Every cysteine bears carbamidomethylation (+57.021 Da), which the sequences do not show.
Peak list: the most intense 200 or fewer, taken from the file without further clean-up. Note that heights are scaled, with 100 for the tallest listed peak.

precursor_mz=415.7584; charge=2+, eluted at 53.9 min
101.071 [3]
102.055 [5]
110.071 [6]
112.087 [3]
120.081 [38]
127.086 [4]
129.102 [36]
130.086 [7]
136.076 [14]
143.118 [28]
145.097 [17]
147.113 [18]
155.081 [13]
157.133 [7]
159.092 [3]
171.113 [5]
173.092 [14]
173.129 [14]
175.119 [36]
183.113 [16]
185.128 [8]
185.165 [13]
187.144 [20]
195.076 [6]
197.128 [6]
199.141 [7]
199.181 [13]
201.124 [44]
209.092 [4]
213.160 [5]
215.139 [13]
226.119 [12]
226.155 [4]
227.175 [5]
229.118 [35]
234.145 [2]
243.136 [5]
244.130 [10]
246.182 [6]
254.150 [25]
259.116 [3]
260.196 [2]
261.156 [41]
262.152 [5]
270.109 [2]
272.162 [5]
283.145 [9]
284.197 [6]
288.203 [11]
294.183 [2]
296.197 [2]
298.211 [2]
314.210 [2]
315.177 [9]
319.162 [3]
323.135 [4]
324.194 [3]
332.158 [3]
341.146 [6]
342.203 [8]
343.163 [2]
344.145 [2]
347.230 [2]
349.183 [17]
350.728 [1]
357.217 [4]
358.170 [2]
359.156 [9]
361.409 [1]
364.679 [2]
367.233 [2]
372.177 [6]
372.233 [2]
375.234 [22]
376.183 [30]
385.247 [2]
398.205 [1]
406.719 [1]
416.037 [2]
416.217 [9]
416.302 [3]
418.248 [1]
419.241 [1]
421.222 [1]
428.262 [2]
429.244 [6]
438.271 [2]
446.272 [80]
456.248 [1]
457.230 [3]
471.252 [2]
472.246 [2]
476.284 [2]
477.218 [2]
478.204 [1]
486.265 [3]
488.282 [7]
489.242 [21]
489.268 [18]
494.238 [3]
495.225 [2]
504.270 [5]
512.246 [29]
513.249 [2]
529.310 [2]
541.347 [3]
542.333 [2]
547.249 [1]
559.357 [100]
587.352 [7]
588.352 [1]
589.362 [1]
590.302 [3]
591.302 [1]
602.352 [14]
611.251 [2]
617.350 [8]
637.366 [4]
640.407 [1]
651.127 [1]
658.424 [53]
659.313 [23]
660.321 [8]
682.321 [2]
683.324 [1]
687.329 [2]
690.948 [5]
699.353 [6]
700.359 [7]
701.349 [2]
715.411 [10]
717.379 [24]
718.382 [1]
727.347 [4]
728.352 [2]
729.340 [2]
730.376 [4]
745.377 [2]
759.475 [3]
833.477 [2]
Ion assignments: y1 +R = 175.119, y2 +S = 262.152, y3 +L = 375.234, y4 +A = 446.272, y5 +L = 559.357, y6 +V = 658.424, y7 +T = 759.475, b2 +AT = 173.092, b3 +V = 272.162, b4 +L = 385.247, y4-H2O = 428.262, y4-NH3 = 429.244, y5-H2O = 541.347, y5-NH3 = 542.333, y6-H2O = 640.407, b2-H2O = 155.081, b3-H2O = 254.150, b4-H2O = 367.233, b5-H2O = 438.271, a2 = 145.097, int(VLA) = 284.197, int(TVL-H2O) = 296.197, int(LAL) = 298.211, int(TVL) = 314.210, imm R-NH3 = 112.087
Suggested sequence: ATVLALSR
How sure: 0.99
Chemical formula: C36H67N11O11
Error: +0.1 ppm
Intensity explained: 32%
Backbone bonds with an ion: 7 of 7
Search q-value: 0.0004
Stretches of unproven order: none

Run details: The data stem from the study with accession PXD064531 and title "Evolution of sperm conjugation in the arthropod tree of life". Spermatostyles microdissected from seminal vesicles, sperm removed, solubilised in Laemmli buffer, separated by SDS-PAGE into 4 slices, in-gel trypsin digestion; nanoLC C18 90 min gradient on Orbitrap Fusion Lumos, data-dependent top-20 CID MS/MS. Sample conditions: organism: Cuerna striata; material: spermatostyles (pooled from several males); extract: SDS-PAGE gel slice, in-gel tryptic digest; fraction: gel slice 3. Digestion: trypsin. Instrument for these spectra: Orbitrap Fusion Lumos.